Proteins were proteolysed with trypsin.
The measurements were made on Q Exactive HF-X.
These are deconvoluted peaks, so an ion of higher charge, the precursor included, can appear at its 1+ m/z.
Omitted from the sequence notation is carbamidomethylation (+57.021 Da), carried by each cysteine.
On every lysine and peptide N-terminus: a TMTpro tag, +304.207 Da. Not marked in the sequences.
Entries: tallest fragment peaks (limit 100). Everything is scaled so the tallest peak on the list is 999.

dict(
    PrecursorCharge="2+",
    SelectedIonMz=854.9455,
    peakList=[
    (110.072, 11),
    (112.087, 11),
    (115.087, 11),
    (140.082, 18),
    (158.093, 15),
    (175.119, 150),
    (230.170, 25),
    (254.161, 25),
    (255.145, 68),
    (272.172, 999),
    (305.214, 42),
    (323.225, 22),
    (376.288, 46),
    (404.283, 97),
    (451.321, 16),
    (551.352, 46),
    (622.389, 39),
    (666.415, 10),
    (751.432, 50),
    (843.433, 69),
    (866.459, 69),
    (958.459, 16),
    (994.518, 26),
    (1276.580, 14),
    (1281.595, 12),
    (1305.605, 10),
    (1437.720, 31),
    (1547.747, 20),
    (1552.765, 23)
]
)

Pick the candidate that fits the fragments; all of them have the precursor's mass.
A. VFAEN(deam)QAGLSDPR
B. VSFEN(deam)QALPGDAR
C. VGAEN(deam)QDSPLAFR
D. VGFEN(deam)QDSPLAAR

Selected: A, VFAEN(deam)QAGLSDPR.

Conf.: secure
Marked peaks: 272.172 y_2 | 175.119 y_1 | 404.283 b_1 | 866.459 b_5 | 843.433 y_8 | 255.145 y_2-NH3 | 751.432 b_4 | 551.352 b_2 | 376.288 a_1 | 305.214 whole tag | 622.389 b_3 | 1437.720 b_11 | 994.518 b_6 | 254.161 y_2-H2O | 958.459 y_9 | 158.093 y_1-NH3 | 112.087 imm(R-NH3) | 1305.605 y_12